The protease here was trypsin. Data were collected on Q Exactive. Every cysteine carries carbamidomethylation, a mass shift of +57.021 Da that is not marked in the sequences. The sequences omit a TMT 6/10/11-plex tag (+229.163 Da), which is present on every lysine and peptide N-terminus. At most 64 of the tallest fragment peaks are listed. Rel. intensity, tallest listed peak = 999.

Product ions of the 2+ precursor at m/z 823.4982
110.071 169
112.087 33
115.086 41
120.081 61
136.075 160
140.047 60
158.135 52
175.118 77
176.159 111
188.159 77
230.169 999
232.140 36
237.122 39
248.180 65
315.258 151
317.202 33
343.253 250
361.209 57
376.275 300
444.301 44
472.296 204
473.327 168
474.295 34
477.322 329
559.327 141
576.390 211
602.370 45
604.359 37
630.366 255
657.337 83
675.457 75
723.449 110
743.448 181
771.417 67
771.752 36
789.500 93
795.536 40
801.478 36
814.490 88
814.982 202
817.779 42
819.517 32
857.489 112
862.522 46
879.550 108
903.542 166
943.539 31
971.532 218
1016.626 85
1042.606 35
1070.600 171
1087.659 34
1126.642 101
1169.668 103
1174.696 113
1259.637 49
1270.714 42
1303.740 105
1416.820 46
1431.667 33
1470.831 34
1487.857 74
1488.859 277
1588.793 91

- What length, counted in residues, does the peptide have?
  A total of 11 residues.

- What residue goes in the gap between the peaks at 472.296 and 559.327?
  Spacing 87.031 -> serine (S), residue mass 87.032.

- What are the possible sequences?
  IESAINNVVTK
Certainty: secure

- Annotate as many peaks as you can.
  230.169 (cleaved tag); 315.258 (a1+); 343.253 (b1+); 376.275 (y1+); 444.301 (a2+); 472.296 (b2+); 477.322 (y2+); 559.327 (b3+); 576.390 (y3+); 602.370 (a4+); 630.366 (b4+); 675.457 (y4+); 743.448 (b5+); 789.500 (y5+); 814.490 (precursor-H2O++); 814.982 (precursor-NH3++); 857.489 (b6+); 903.542 (y6+); 943.539 (a7+); 971.532 (b7+); 1016.626 (y7+); 1042.606 (a8+); 1070.600 (b8+); 1087.659 (y8+); 1169.668 (b9+); 1174.696 (y9+); 1270.714 (b10+); 1303.740 (y10+)

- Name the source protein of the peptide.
  Uncharacterized protein (NEMVEDRAFT_v1g202195, A7RU40), residues 813 to 823.

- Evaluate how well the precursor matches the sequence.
  Calculation gives m/z 823.4981, hence an error of +0.1 ppm.

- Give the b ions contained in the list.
  b1, b2, b3, b4, b5, b6, b7, b8, b9 and b10.

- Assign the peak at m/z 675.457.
  The peak at m/z 675.457 comes from y4+, that is, the last 4 residues (VVTK), charge 1+.